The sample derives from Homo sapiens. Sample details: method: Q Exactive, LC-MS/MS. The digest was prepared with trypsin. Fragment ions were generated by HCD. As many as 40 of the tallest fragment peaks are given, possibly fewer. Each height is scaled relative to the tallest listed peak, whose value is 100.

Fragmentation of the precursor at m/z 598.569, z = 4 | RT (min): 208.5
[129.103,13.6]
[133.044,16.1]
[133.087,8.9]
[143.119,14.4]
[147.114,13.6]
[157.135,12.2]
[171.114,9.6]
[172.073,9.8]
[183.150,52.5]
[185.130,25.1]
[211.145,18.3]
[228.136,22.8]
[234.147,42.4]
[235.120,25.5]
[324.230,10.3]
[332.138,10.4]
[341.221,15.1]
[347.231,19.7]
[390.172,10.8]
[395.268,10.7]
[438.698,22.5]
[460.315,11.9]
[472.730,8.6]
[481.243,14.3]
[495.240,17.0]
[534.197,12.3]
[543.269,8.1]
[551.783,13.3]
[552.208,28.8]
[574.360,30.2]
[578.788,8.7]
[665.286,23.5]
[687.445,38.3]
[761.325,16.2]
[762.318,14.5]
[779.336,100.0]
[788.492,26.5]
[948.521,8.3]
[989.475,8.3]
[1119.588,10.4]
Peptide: HPDSDLNPILAVGNC(+57.02)TLNLLSK (very strong)
PTMs: carbamidomethylation on C15; Molecular formula: C103H171N29O34S; Explained intensity: 94%; Protein: Aldehyde oxidase (AOX1, Q06278); Position in protein: 363-384; Taxon: Homo sapiens
Peaks accounted for: 779.336 (b7) | 183.150 (PI-CO internal) | 234.147 (y2) | 687.445 (y6) | 574.360 (y5) | 552.208 (b5) | 788.492 (y7) | 235.120 (b2) | 185.130 (LA internal) | 665.286 (b6) | 228.136 (LN internal) | 438.698 (b8++) | 347.231 (y3) | 211.145 (PI internal) | 495.240 (b9++) | 761.325 (b7-H2O) | 133.044 (Imm-C(cam)) | 341.221 (LNL internal) | 143.119 (AV-CO internal) | 129.103 (y1-H2O) | 147.114 (y1) | 551.783 (b10++) | 534.197 (b5-H2O) | 157.135 (LA-CO internal) | 460.315 (y4) | 390.172 (b7++) | 395.268 (PILA internal) | 1119.588 (y10) | 332.138 (b3-H2O) | 324.230 (PIL internal) | 172.073 (GN internal) | 171.114 (AV internal) | 578.788 (b11-NH3++) | 989.475 (b9) | 948.521 (y8) | 543.269 (b10-NH3++)